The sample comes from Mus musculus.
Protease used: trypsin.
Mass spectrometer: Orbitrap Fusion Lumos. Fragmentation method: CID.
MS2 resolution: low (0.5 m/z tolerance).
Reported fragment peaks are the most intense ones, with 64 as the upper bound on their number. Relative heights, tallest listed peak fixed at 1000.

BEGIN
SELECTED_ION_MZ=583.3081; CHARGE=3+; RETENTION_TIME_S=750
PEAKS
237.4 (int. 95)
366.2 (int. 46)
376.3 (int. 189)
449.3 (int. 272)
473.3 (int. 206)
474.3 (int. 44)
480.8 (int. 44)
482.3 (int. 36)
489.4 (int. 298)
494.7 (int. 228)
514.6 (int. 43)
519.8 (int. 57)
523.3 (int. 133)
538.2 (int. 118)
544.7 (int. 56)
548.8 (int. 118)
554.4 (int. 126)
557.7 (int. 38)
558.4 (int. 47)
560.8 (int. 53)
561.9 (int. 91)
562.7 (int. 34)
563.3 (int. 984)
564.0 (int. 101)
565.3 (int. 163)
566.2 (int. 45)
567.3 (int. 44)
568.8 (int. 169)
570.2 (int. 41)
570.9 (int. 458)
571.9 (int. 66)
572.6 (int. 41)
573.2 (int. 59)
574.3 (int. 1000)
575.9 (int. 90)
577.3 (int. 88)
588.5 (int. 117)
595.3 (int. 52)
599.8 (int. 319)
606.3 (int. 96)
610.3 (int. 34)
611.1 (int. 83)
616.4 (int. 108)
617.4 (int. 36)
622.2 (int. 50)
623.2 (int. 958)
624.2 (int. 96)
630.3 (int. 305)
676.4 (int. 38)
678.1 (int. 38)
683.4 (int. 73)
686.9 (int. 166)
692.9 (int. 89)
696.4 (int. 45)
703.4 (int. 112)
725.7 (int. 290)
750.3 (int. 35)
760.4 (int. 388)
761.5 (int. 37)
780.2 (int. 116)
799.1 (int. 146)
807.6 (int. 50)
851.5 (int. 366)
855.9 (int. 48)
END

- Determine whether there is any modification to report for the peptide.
  Yes. Reportable: a TMT 6/10/11-plex tag on the N-terminus and a TMT 6/10/11-plex tag on K11.

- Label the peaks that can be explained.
  y8^2 at 563.3; b3 at 623.2; y5 at 760.4; b5 at 851.5; b9^2 at 630.3; y2 at 489.4; y6^2 at 449.3; b6^2 at 494.7; y1 at 376.3; b10^2 at 686.9; b7^2 at 523.3; y3 at 588.5; y4 at 703.4; b3 isotope at 624.2; precursor-H2O^3 at 577.3; a3 at 595.3; y5 isotope at 761.5

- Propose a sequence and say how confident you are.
  (+229.16)-DYDPMHGDVIK(+229.16), probability 0.99

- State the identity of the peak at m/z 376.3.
  The peak at m/z 376.3 is y1: the last residue (K), charge 1+.

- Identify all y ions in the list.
  y1, y2, y3, y4, y5, y6 and y8.

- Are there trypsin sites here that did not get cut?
  No missed sites.

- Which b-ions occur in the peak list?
  b3, b5, b6, b7, b9 and b10.